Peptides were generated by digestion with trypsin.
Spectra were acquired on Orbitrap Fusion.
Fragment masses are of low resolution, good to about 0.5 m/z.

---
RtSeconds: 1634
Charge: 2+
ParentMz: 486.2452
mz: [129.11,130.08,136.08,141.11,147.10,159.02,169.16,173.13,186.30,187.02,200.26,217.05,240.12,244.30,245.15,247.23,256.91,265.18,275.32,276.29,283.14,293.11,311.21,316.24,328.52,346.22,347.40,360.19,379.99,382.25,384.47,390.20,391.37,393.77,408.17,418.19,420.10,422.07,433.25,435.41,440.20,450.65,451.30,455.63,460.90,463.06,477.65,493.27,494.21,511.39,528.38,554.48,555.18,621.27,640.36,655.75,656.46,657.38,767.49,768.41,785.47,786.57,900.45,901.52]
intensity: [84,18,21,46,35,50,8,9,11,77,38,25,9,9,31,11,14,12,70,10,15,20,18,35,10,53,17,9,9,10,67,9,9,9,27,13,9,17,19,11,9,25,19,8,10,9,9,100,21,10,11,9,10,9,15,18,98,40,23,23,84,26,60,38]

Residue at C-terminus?
K = lysine.

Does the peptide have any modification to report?
None to report.

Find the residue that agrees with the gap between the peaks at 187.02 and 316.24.
The spacing comes out at 129.22. That corresponds to glutamate (E), residue mass 129.04.

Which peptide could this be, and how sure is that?
ADEYFAKK
How sure: very high

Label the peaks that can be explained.
129.11 -> y1-18; 136.08 -> imm(Y); 147.10 -> y1; 159.02 -> a2; 169.16 -> b2-18; 187.02 -> b2; 247.23 -> y4(2+); 275.32 -> y2; 316.24 -> b3; 346.22 -> y3; 493.27 -> y4; 494.21 -> y4 M+1; 656.46 -> y5; 657.38 -> y5 M+1; 785.47 -> y6; 786.57 -> y6 M+1; 900.45 -> y7; 901.52 -> y7 M+1

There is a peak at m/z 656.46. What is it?
The ion y5 accounts for m/z 656.46: the last 5 residues (YFAKK), charge 1+.

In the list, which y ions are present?
y1, y2, y3, y4, y5, y6 and y7.

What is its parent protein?
Large ribosomal subunit protein uL15c (RPL15, P25873), residues 254 to 261; the same sequence is also encoded elsewhere (other genes: 1).

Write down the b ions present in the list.
b2 and b3.